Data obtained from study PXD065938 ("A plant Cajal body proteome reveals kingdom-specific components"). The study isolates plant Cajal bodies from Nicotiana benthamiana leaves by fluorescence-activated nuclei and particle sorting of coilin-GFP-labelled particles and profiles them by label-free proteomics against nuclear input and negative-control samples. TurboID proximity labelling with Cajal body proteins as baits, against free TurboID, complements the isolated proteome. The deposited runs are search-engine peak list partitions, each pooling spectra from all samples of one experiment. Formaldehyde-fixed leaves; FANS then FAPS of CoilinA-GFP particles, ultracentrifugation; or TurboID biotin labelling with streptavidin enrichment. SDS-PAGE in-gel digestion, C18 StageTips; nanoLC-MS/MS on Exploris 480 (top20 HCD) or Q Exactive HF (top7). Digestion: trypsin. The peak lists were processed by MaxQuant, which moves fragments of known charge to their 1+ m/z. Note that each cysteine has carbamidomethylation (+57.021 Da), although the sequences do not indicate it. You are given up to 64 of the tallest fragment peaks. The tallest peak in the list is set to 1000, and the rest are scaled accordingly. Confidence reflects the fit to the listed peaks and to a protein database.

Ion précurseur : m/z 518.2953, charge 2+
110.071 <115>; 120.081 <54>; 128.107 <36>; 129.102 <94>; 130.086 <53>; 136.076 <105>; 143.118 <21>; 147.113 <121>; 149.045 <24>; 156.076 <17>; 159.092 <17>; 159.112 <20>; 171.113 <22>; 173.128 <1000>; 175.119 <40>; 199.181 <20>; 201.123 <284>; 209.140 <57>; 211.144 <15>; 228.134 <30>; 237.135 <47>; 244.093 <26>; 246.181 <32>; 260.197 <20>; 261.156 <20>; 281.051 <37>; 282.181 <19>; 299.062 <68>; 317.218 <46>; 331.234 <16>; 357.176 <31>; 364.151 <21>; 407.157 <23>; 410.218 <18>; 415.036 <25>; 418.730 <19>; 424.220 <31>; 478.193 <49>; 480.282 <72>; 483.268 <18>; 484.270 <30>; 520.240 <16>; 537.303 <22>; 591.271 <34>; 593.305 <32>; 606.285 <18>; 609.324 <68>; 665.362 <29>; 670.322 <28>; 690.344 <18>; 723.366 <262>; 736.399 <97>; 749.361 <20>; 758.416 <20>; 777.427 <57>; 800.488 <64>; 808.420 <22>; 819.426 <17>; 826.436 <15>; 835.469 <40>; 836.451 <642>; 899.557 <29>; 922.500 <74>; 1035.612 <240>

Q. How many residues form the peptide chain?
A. Residue count: 9.

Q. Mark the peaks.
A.
147.113: y1 +K
261.156: y2 +N
424.220: y3 +Y
537.303: y4 +L
665.362: y5 +Q
736.399: y6 +A
835.469: y7 +V
922.500: y8 +S
201.123: b2 +LS
129.102: y1-H2O
130.086: y1-NH3
282.181: b3-H2O
173.128: a2
143.118: internal VA-CO
171.113: internal VA
136.076: Imm-Y

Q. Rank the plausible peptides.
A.
- LSVAQLYNK (confidence 0.99)

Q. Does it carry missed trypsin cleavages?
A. Missed sites: 0.